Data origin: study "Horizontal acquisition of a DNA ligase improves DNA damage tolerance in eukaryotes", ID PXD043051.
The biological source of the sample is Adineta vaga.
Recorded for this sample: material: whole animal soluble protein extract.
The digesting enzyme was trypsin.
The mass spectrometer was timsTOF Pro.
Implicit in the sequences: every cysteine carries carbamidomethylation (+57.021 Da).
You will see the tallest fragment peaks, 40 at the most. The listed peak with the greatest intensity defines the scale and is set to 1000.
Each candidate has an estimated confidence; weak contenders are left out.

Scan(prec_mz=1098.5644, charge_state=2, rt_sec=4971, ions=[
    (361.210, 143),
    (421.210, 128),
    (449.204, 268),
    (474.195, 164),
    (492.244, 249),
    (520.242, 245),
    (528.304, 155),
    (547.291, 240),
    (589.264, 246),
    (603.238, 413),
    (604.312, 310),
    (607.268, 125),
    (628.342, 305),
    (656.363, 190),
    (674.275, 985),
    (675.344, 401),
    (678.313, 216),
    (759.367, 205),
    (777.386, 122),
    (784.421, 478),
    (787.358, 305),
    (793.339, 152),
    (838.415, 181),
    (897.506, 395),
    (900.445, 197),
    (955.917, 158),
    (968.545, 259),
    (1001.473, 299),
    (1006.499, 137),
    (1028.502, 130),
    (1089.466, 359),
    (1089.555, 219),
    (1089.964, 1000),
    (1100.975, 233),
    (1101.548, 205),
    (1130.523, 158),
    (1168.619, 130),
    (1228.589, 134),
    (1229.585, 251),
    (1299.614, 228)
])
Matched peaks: 474.20 = y4, 528.30 = b5, 603.24 = y5, 656.36 = b6, 674.28 = y6, 784.42 = b7, 787.36 = y7, 897.51 = b8, 900.45 = y8, 968.55 = b9, 1006.50 = y18++, 1028.50 = y9, 1089.56 = precursor-H2O++, 1168.62 = b11, 1228.59 = y11, 1299.61 = y12
Assignment: IATLEQQLAEAQLIAEDS[-18.0106]DR (very low); or IATLEQQLAEAQLIAED[-18.0106]SDR (very low); or IATLEQQLAEAQLIAEDSD[-18.0106]R (very low)
Neutral mass: 2195.114 Da